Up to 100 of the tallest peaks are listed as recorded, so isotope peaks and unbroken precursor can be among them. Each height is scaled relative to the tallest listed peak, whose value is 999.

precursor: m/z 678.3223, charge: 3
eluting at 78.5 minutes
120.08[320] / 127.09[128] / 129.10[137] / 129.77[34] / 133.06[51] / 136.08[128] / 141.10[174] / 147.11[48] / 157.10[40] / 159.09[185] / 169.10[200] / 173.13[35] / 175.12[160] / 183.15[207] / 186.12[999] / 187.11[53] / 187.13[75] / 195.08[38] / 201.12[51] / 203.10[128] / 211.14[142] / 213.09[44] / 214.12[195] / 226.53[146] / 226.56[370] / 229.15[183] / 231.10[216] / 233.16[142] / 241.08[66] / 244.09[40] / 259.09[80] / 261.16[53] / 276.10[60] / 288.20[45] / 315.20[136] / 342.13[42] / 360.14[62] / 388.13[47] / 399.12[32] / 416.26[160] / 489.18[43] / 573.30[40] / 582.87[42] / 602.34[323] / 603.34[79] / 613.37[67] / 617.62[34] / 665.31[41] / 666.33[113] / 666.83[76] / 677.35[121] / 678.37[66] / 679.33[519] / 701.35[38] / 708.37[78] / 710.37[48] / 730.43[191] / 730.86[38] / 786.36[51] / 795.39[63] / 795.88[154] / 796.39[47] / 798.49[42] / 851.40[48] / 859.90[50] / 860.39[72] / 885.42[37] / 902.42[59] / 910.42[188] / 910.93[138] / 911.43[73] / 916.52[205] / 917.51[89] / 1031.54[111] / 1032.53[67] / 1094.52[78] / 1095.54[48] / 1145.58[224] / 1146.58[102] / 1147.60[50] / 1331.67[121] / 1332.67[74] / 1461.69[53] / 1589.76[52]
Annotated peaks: 175.12 = y1+ +R, 288.20 = y2+ +L, 416.26 = y3+ +Q, 602.34 = y4+ +W, 730.43 = y5+ +K, 916.52 = y6+ +W, 1031.54 = y7+ +D, 1145.58 = y8+ +N, 573.30 = y8++, 1331.67 = y9+ +W, 666.33 = y9++, 730.86 = y10++ +E, 1589.76 = y11+ +E, 795.39 = y11++, 859.90 = y12++ +E, 910.42 = y13++ +T, 214.12 = b2+ +NV, 786.36 = y11-H2O++, 851.40 = y12-NH3++, 186.12 = a2+, 173.13 = internal VT-CO, 201.12 = internal VT, 203.10 = internal TE-CO, 213.09 = internal TE-H2O, 231.10 = internal TE, 241.08 = internal EE-H2O, 259.09 = internal EE, 342.13 = internal TEE-H2O, 360.14 = internal TEE, 388.13 = internal EEE, 489.18 = internal TEEE, 159.09 = imm(W), 187.13 = a2+ M+1, 603.34 = y4+ M+1, 666.83 = y9++ M+1, 910.93 = y13++ M+1, 911.43 = y13++ M+2, 1146.58 = y8+ M+1, 1332.67 = y9+ M+1
First choice: NVTEEEWNDWKWQLR
ID confidence: 50%
Runners-up: NVTEEEWNDWKWQIR - 50%
The sequence fits with Ile and with Leu.
Precursor neutral mass: 2031.945 Da

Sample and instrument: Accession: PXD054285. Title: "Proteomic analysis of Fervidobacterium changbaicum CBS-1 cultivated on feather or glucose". organism=Fervidobacterium changbaicum. Recorded for this sample: strain: CBS-1; genome: CP026721. The peptides result from digestion with trypsin. Tandem mass spectra were obtained on Orbitrap Exploris 480.